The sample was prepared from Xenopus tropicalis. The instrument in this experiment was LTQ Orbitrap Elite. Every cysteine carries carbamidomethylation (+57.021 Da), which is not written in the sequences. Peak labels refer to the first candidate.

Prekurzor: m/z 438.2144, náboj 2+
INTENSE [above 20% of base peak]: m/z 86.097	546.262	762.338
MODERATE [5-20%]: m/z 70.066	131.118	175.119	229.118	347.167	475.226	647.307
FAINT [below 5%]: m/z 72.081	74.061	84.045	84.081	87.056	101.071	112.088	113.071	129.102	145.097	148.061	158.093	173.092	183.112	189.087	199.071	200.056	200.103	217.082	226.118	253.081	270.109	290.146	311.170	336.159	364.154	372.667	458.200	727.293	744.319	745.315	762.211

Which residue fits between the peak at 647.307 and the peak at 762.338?
Peak-to-peak difference 115.031; matches asparagine (N) with deamidation, residue mass 115.027.

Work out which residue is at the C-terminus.
Arginine, symbol R.

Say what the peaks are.
175.12 -> y1 +R, 290.15 -> y2 +D, 347.17 -> y3 +G, 475.23 -> y4 +Q, 546.26 -> y5 +A, 647.31 -> y6 +T, 762.34 -> y7 +N(+0.98), 229.12 -> b2 +LN(+0.98), 158.09 -> y1-NH3, 458.20 -> y4-NH3, 745.32 -> y7-NH3, 372.67 -> y7-H2O^2, 145.10 -> internal TA-CO, 173.09 -> internal TA, 189.09 -> internal N(+0.98)T-CO, 199.07 -> internal N(+0.98)T-H2O, 200.10 -> internal AQ, 217.08 -> internal N(+0.98)T, 74.06 -> immonium T, 84.05 -> immonium Q-NH3, 86.10 -> immonium L/I, 101.07 -> immonium Q, 112.09 -> immonium R-NH3

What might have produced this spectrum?
LN(+0.98)TAQGDR (prob. 0.99)

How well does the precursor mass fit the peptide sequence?
A theoretical m/z of 438.2145 puts the error at -0.2 ppm.

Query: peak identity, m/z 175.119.
Assignment for m/z 175.119: y1, i.e. the last residue (R), charge 1+.

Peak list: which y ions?
y1, y2, y3, y4, y5, y6 and y7.

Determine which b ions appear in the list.
b2.